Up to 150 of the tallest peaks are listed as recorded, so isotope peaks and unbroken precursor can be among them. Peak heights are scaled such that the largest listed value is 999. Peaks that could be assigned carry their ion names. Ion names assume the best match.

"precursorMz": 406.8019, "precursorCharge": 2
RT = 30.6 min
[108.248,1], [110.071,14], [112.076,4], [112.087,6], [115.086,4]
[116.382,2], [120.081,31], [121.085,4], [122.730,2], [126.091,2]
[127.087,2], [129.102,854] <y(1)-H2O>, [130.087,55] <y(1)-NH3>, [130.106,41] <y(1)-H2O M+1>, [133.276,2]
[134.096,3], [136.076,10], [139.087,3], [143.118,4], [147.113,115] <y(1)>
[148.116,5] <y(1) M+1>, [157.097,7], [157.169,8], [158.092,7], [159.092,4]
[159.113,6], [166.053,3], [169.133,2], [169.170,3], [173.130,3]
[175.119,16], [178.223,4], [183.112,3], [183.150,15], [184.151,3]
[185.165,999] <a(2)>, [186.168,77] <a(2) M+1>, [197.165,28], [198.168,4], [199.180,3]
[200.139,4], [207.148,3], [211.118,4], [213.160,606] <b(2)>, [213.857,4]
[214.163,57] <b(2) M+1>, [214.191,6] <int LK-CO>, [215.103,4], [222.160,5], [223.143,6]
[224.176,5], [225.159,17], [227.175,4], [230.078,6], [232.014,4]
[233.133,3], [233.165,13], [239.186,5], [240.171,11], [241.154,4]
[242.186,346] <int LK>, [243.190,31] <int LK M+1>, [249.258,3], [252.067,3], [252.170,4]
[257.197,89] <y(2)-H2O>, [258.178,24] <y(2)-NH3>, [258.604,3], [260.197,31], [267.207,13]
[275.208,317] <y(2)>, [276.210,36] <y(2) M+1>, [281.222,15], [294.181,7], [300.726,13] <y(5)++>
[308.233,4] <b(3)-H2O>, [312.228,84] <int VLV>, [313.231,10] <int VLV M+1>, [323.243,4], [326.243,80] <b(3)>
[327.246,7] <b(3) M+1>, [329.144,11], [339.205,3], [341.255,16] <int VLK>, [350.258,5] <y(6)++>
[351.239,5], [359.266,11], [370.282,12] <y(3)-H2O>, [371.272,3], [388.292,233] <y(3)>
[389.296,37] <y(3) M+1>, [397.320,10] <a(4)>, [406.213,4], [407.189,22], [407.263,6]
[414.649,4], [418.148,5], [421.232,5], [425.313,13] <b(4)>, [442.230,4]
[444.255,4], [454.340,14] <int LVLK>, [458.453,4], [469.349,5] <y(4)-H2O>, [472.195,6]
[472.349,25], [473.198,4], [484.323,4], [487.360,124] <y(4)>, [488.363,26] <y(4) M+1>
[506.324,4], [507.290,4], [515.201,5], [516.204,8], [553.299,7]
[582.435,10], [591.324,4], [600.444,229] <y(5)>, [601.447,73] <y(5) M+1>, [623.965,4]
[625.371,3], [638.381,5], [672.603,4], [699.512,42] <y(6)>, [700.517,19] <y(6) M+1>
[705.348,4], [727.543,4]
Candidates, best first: {"LVLVLKK": "99%"}
Modifications: none
Monoisotopic mass: 811.5895 Da
Mass error: -0.3 ppm
Intensity explained: 89%
Backbone bonds with an ion: 6 of 6
Precursor neutral mass: 811.589 Da
Residues the ladder does not order: none

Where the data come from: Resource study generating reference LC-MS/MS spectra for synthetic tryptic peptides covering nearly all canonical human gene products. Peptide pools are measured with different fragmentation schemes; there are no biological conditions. Sample details: run type: standard. How were the ions fragmented? By HCD. These are synthetic peptides, not a digest.